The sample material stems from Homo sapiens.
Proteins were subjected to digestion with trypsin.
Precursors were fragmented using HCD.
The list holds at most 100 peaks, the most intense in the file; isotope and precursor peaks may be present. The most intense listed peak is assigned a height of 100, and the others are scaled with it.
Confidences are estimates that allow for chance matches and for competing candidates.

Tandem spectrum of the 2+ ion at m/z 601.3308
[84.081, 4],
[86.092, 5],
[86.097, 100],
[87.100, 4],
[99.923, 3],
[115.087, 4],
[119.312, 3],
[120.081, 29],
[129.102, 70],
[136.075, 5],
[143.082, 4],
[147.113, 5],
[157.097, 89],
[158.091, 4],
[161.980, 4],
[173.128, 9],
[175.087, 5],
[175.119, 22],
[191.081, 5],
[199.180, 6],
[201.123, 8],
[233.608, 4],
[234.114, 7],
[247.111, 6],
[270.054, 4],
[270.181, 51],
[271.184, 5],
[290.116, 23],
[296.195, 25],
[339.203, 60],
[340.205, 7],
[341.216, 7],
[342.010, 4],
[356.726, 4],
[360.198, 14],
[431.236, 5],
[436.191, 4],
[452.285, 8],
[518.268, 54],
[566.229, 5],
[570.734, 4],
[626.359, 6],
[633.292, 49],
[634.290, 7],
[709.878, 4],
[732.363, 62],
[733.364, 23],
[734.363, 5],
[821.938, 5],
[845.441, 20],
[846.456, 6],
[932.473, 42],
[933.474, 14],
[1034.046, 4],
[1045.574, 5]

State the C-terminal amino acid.
R (arginine).

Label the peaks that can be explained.
y1 (175.119), y3 (360.198), y4 (431.236), y5 (518.268), y6 (633.292), y7 (732.363), y8 (845.441), y9 (932.473), b1 (157.097), b2 (270.181), y1-NH3 (158.091), b3-H2O (339.203), b4-H2O (452.285), a1 (129.102), LS-CO internal (173.128), LS internal (201.123), immonium L/I (86.097), immonium L/I 13C (87.100), b2 13C (271.184), b3-H2O 13C (340.205), y6 13C (634.290), y7 13C (733.364), y7 13C2 (734.363), y9 13C (933.474)

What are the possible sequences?
[Carbamyl]-LLSLVDSAGQR
Posterior probability: 99%

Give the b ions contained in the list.
b1 and b2.

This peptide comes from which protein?
E3 ubiquitin-protein ligase RNF213 (RNF213, Q63HN8), residues 881 to 891.

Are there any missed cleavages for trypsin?
Count: 0.

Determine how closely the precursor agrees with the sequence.
The calculated m/z comes out at 601.3304, for an error of +0.7 ppm.